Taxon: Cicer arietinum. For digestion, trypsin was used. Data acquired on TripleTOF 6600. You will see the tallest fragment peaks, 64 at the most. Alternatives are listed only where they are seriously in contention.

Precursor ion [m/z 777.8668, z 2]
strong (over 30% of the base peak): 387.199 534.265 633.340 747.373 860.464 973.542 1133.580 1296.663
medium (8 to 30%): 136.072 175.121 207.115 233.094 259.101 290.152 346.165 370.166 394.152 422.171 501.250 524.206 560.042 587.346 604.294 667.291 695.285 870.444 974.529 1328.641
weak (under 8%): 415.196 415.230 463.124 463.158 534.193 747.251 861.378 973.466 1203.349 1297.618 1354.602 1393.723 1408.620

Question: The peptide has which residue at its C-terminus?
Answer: R, that is, arginine.

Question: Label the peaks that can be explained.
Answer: {"y1": 175.121, "y3": 387.199, "y4": 534.265, "y5": 633.340, "y6": 747.373, "y7": 860.464, "y8": 973.542, "y9": 1133.580, "y10": 1296.663, "b3": 259.101, "b4": 422.171, "b6": 695.285, "y3-17": 370.166, "a6": 667.291, "internal C(+57.02)LIN": 501.250}

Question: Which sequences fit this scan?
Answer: GSNYC(+57.02)LINVFPDR (fairly confident)

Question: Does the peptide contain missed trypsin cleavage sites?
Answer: Missed sites: 0.

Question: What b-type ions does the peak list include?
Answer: b3, b4 and b6.

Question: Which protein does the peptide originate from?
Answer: Probable N-acetyl-gamma-glutamyl-phosphate reductase, chloroplastic (LOC101514584, A0A1S2Y3C1), residues 333 to 345.

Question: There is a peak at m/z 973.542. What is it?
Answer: The ion observed at m/z 973.542 is y8. It represents the last 8 residues (LINVFPDR), charge 1+.